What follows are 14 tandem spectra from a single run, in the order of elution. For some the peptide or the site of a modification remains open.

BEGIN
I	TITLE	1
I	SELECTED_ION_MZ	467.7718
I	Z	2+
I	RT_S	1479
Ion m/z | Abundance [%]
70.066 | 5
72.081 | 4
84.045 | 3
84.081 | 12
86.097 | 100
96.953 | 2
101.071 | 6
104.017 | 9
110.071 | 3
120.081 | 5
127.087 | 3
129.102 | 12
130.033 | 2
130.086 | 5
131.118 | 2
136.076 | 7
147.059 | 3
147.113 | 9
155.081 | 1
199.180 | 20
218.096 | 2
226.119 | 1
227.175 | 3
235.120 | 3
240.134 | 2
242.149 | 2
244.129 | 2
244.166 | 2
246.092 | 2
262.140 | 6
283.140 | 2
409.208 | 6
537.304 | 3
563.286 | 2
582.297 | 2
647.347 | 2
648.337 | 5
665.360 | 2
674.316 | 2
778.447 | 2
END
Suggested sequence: no reliable match

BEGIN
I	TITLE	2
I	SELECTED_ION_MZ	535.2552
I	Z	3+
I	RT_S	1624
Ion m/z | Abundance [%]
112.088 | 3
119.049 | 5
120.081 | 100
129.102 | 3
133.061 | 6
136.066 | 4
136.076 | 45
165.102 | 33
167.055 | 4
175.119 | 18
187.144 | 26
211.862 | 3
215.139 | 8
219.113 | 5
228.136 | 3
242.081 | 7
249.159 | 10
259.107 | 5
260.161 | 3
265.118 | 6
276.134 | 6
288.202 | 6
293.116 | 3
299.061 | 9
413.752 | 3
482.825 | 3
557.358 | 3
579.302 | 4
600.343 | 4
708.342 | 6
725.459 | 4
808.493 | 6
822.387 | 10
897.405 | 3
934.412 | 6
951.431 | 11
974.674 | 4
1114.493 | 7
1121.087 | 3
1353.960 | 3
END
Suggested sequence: FQTLYENEN[Ammonia-loss]GHIR
Match confidence: 70%
Annotated peaks: 120.081 is imm. F, 136.076 is imm. Y, 187.144 is internal TL-CO, 175.119 is y(1), 951.431 is y(8), 822.387 is y(7), 215.139 is internal TL, 1114.493 is y(9), 276.134 is b(2), 708.342 is y(6), 265.118 is internal YE-CO, 288.202 is y(2), 259.107 is b(2)-NH3, 579.302 is y(5), 293.116 is internal YE, 112.088 is imm. R-NH3

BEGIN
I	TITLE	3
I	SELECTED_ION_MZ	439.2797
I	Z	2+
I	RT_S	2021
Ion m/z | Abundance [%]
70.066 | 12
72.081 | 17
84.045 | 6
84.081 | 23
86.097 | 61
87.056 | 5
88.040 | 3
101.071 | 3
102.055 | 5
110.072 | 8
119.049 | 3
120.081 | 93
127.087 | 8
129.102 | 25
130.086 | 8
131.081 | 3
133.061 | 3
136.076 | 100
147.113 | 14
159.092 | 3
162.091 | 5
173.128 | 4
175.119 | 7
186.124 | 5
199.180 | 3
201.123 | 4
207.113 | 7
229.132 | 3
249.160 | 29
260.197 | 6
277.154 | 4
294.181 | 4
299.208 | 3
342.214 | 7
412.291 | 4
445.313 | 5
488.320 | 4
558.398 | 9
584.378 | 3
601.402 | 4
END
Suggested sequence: YLLGK[Carbamyl]LK
Match confidence: 65%
Annotated peaks: 136.076 is imm. Y, 86.097 is imm. L/I, 249.160 is a(2), 129.102 is y(1)-H2O, 84.081 is imm. K-NH3, 147.113 is y(1), 130.086 is y(1)-NH3, 342.214 is internal LGK[Carbamyl], 260.197 is y(2), 601.402 is y(5), 277.154 is b(2), 488.320 is y(4), 584.378 is y(5)-NH3

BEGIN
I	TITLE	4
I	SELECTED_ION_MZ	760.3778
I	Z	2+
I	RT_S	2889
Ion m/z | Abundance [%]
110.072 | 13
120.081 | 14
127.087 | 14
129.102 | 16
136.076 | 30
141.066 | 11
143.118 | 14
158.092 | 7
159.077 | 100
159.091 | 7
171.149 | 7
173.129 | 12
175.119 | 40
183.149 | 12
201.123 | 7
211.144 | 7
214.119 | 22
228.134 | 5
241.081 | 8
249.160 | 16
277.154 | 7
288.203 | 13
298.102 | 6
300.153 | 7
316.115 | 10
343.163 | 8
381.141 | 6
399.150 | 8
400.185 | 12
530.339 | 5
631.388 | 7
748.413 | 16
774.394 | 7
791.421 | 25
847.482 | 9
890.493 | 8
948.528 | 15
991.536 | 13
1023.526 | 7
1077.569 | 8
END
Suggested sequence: DEATLQAMDEKLR
Match confidence: 25%
Lower-ranked matches: LYISYTC[Carbamidomethyl]PFAQR selected as M+1, probability 20%
More than one sequence is compatible with the scan.
Annotated peaks (top candidate): 175.119 is y(1), 791.421 is y(6), 288.203 is y(2), 316.115 is b(3), 399.150 is b(4)-H2O, 774.394 is y(6)-NH3, 158.092 is y(1)-NH3, 298.102 is b(3)-H2O

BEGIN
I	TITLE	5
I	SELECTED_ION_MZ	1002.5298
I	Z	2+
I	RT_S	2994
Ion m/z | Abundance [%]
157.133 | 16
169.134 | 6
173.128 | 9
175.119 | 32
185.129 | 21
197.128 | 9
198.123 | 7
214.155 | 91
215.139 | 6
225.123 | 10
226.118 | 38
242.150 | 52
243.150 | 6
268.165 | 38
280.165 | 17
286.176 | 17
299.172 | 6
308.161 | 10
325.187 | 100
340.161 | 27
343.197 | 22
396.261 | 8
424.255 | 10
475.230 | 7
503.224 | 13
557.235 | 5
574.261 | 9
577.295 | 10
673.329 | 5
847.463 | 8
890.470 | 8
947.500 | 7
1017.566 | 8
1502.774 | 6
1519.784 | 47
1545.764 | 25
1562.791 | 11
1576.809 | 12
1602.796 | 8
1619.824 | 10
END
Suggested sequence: unknown

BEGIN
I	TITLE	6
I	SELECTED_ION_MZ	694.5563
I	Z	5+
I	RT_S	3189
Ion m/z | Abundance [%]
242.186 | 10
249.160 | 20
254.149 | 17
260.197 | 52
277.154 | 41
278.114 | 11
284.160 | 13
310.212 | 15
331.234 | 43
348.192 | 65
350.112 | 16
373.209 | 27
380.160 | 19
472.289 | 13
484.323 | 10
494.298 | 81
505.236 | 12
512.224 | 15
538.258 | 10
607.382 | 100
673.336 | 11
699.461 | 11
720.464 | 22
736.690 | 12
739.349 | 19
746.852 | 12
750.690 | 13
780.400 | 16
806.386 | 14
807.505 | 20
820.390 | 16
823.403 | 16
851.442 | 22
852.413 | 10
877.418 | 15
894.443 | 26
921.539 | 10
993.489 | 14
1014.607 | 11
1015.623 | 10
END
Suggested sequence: LSAEHGSLHK[Succinyl]NAM[Oxidation]FVPHYNLNANSIIYALK
Match confidence: 35%
Annotated peaks: 607.382 is y(5), 494.298 is y(4), 348.192 is internal IYA, 260.197 is y(2), 331.234 is y(3), 277.154 is internal IY, 720.464 is y(6), 807.505 is y(7), 249.160 is internal IY-CO, 739.349 is internal PHYNLN, 254.149 is b(3)-H2O, 820.390 is b(14)^2, 512.224 is internal PHYN, 750.690 is b(19)^3, 746.852 is b(13)^2, 278.114 is internal YN, 673.336 is b(12)^2, 538.258 is b(5), 921.539 is y(8), 242.186 is y(2)-H2O

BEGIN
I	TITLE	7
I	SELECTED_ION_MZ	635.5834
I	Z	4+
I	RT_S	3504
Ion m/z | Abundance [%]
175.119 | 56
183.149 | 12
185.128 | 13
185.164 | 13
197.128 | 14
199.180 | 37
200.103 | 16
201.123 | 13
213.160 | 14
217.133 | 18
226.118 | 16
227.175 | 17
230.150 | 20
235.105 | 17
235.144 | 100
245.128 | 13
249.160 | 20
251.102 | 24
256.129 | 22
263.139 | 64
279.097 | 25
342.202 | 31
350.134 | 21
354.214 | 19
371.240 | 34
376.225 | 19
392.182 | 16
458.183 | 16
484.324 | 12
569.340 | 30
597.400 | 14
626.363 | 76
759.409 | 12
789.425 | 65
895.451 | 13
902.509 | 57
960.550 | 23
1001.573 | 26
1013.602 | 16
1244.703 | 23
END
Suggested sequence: YVLLDYAPGTSN[Deamidated]DKVLYGPTPVR
Match confidence: 70%
Lower-ranked matches: YVLLDYAPGTSNDKVLYGPTPVR selected as M+1, probability 5%
The 1 Da shift has two readings: isotope or deamidation.
Annotated peaks (top candidate): 235.144 is a(2), 626.363 is y(6), 789.425 is y(7), 263.139 is b(2), 902.509 is y(8), 175.119 is y(1), 199.180 is internal LL-CO, 371.240 is y(3), 342.202 is internal LLD, 569.340 is y(5), 1001.573 is y(9), 279.097 is internal DY, 251.102 is internal DY-CO, 1244.703 is y(11), 256.129 is internal PGT, 350.134 is internal DYA, 354.214 is y(3)-NH3, 376.225 is b(3), 227.175 is internal LL, 226.118 is internal APG, 392.182 is internal LDY, 213.160 is internal VL, 197.128 is internal PV, 245.128 is b(2)-H2O, 185.164 is internal VL-CO

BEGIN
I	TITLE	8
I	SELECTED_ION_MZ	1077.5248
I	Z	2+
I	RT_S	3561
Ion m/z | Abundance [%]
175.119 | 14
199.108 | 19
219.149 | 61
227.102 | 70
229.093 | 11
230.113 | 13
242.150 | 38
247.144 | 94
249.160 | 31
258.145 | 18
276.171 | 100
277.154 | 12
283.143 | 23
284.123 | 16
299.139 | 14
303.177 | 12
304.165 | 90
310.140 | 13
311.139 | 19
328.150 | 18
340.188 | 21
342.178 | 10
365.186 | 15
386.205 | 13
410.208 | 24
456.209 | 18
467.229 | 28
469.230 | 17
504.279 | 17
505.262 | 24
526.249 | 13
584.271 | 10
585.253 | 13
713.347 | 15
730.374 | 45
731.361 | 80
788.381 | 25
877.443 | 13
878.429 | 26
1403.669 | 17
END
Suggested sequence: VFYLGGNPEIE[Carbamidomethyl]FPETQEK
Match confidence: 20%
Lower-ranked matches: VFYLGGNPE[Carbamidomethyl]IEFPETQEK, probability 20%
Same sequence; the site is what is uncertain.
Annotated peaks (top candidate): 247.144 is b(2), 731.361 is y(6), 219.149 is a(2), 878.429 is y(7), 410.208 is b(3), 505.262 is y(4), 340.188 is internal PEI, 456.209 is internal PETQ, 328.150 is internal PET, 258.145 is y(2)-H2O, 1403.669 is y(11), 713.347 is y(6)-H2O, 526.249 is internal PEIE[Carbamidomethyl], 386.205 is y(3)-H2O, 585.253 is internal PETQE, 310.140 is internal PET-H2O, 229.093 is internal GGN, 342.178 is internal LGGN

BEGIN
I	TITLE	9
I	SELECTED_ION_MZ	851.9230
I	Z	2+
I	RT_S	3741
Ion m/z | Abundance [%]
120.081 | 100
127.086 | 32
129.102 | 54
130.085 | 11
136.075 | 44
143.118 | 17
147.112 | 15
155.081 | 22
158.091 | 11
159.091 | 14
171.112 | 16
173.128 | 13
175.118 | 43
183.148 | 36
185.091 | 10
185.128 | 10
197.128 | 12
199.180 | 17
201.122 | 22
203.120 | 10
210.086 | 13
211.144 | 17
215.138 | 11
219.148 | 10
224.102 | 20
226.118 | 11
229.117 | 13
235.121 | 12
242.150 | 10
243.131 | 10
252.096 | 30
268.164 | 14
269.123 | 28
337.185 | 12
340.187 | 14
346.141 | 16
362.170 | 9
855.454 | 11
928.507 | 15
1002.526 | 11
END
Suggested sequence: unidentified

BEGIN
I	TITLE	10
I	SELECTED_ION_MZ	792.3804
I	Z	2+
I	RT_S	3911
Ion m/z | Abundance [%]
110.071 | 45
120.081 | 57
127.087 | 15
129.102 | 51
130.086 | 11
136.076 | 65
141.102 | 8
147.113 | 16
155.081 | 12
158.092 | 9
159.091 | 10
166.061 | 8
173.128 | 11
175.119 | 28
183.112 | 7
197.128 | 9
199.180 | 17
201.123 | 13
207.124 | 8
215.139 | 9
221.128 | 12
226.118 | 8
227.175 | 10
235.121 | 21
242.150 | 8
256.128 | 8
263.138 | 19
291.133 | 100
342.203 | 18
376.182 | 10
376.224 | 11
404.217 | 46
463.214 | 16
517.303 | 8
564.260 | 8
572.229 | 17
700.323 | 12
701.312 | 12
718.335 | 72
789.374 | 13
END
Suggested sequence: [Formyl]-YVLLDYAPGTSNDK
Match confidence: 90%
Annotated peaks: 291.133 is b(2), 718.335 is y(7), 136.076 is imm. Y, 129.102 is y(1)-H2O, 404.217 is b(3), 263.138 is a(2), 342.203 is internal LLD, 199.180 is internal LL-CO, 572.229 is internal PGTSND, 147.113 is y(1), 463.214 is y(4), 127.087 is internal PG-CO, 789.374 is y(8), 701.312 is y(7)-NH3, 155.081 is internal PG, 700.323 is y(7)-H2O, 376.224 is a(3), 130.086 is y(1)-NH3, 376.182 is y(3), 227.175 is internal LL, 517.303 is b(4), 256.128 is internal PGT, 226.118 is internal APG, 564.260 is y(5)

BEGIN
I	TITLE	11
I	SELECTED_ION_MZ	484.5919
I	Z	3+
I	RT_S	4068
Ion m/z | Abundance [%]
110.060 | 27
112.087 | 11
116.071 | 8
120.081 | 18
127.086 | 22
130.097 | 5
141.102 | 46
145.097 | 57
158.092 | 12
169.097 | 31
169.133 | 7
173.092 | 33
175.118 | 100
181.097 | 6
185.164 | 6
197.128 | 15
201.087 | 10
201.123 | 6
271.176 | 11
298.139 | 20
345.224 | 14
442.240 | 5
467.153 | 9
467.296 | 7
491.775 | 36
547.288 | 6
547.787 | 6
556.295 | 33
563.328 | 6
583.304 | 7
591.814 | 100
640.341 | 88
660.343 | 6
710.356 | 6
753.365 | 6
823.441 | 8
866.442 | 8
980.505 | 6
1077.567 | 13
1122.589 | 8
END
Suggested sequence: no peptide assigned

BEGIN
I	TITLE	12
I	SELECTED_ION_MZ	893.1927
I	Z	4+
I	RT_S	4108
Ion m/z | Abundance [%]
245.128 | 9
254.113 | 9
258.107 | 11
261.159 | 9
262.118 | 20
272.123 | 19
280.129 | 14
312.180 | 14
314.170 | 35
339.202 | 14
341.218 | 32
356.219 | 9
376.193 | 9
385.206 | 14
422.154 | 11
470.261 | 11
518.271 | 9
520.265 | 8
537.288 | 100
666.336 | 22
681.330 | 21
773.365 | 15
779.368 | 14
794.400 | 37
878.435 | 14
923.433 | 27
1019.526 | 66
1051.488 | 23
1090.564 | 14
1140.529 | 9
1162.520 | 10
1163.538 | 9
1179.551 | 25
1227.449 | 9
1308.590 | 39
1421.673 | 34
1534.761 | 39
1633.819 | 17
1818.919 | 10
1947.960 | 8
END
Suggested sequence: NILEAAFNTNYEEIEK[Carbamidomethyl]VLLEQQEQEPQHR
Match confidence: 55%
Lower-ranked matches: NILEAAFNTNYEEIE[Carbamidomethyl]KVLLEQQEQEPQHR, probability 5%
Same sequence; the site is what is uncertain.
Annotated peaks (top candidate): 537.288 is y(4), 1308.590 is y(10), 1534.761 is y(12), 314.170 is internal LEA, 1421.673 is y(11), 341.218 is b(3), 923.433 is y(7), 1179.551 is y(9), 1051.488 is y(8), 666.336 is y(5), 262.118 is internal FN, 272.123 is internal EAA, 1633.819 is y(13), 312.180 is y(2), 385.206 is internal LEAA, 422.154 is internal YEE, 470.261 is b(4), 258.107 is internal EQ, 1162.520 is y(9)-NH3, 356.219 is internal ILE, 254.113 is internal EAA-H2O, 520.265 is y(4)-NH3

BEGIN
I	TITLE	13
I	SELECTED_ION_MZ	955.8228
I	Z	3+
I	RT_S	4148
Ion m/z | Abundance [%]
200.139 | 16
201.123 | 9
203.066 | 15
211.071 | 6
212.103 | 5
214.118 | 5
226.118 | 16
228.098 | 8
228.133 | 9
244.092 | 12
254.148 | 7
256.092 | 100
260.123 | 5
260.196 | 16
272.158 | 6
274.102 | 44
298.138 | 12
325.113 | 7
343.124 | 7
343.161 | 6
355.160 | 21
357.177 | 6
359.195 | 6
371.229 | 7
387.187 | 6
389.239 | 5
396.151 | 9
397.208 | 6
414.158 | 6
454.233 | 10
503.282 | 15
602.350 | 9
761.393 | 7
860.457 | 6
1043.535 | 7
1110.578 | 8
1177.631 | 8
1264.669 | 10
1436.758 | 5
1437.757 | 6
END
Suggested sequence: DSAISATPAEVLGH[Carbamidomethyl]VFGLSPQEVNELK
Match confidence: 30%
Annotated peaks: 256.092 is b(3)-H2O, 274.102 is b(3), 355.160 is internal PQE, 260.196 is y(2), 226.118 is internal PQ, 503.282 is y(4), 203.066 is b(2), 298.138 is internal PAE, 244.092 is internal NE, 602.350 is y(5), 201.123 is internal IS, 1110.578 is y(20)^2, 371.229 is y(3)-H2O, 254.148 is internal SAI-H2O, 1043.535 is y(9), 387.187 is b(4), 359.195 is a(4), 397.208 is internal PAEV, 357.177 is internal QEV, 272.158 is internal SAI, 343.161 is internal EVN, 214.118 is internal VN, 389.239 is y(3), 260.123 is internal SAT

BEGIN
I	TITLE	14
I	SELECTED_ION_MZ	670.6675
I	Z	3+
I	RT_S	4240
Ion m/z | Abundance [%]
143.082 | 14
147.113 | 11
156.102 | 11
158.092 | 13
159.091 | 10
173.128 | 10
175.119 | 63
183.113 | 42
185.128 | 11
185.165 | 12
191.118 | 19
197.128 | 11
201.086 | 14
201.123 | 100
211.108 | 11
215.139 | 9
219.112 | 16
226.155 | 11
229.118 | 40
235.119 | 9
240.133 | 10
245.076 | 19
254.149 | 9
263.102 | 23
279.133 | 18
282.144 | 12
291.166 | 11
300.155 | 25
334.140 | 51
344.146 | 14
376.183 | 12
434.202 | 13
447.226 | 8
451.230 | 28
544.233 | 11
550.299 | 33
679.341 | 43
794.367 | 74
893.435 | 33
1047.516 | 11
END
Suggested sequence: none found

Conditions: Protease: trypsin. Which fragmentation method? HCD.